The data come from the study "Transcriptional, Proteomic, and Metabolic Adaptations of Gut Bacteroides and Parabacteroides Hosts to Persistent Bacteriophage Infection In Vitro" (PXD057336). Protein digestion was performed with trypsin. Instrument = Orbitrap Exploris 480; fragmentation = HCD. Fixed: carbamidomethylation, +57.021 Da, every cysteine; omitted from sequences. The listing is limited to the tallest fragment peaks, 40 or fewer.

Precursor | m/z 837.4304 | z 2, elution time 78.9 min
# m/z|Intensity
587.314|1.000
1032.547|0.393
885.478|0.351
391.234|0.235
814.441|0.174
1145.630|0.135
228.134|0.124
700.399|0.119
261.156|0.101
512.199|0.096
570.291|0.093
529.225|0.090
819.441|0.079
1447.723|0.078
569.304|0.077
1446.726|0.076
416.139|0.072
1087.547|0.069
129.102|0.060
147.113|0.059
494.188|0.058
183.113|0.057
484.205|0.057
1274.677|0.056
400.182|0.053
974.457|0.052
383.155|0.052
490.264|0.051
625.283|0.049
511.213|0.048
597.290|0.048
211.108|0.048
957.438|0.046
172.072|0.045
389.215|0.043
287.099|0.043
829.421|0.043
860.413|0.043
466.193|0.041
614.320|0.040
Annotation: [(147.113, "y1"), (261.156, "y2"), (389.215, "y3"), (490.264, "y4"), (587.314, "y5"), (700.399, "y6"), (814.441, "y7"), (885.478, "y8"), (1032.547, "y9"), (1145.630, "y10"), (1274.677, "y11"), (1446.726, "y13"), (228.134, "b2"), (400.182, "b4"), (529.225, "b5"), (860.413, "b8"), (974.457, "b9"), (1087.547, "b10"), (129.102, "y1-H2O"), (569.304, "y5-H2O"), (570.291, "y5-NH3"), (211.108, "b2-NH3"), (383.155, "b4-NH3"), (511.213, "b5-H2O"), (512.199, "b5-NH3"), (625.283, "b6-NH3"), (957.438, "b9-NH3"), (172.072, "internal-NG"), (287.099, "internal-NGD"), (416.139, "internal-NGDE"), (1447.723, "y13 iso1")]
Match: LNGDELFANIPTQNK
Probability correct: 0.99
Alternative assignments: none
Formula: C73H116N20O25
Theoretical neutral mass: 1672.8420 Da
Cleavages seen: 12 of 14
Observed mass: 1672.846 Da
Stretches of unproven order: L1-N2, G3-D4